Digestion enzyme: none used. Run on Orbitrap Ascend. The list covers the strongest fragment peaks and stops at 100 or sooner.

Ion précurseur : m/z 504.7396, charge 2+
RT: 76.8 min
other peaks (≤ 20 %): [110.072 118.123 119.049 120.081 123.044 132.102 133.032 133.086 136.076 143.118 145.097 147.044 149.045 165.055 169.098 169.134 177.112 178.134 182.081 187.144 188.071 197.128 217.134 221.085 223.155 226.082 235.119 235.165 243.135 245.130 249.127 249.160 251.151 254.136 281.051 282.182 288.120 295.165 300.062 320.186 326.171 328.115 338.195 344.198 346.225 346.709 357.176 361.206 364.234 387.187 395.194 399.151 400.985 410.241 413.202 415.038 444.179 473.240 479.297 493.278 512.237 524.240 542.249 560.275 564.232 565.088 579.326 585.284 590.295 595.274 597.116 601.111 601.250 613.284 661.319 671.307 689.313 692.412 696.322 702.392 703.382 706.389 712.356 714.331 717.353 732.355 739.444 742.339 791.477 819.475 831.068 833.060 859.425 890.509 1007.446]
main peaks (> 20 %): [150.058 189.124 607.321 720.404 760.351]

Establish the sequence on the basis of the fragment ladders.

Precursor record: m/z 504.7396 | charge 2+ | neutral mass 1007.465 Da.

Beginning at a proton (1.007), read the b ions from the N-terminus:
b2 245.130: +244.123 = a mass that would fit F + P, or L/I + M
b3 344.198: +99.068 = V
b4 473.240: +129.042 = E
b5 560.275: +87.035 = S
b6 689.313: +129.038 = E
b7 760.351: +71.038 = A
b8 859.425: +99.074 = V
The gap from the last b ion to the whole peptide (MH+, less water) is 131.04, which corresponds to M

What the steps support is [244.123 Da]VESEAVM; they leave the rest open.

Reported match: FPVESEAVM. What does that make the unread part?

Gap 244.123 -> FP (244.121)
Its calculated mass is 1007.463 Da, and the precursor gives 1007.465.

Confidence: 0.99
Labelled peaks:
mz,ion
120.081,immonium F
150.058,y1
217.134,a2
245.130,b2
249.127,y2
344.198,b3
473.240,b4
560.275,b5
661.319,a6
671.307,b6-H2O
689.313,b6
732.355,a7
742.339,b7-H2O
760.351,b7
859.425,b8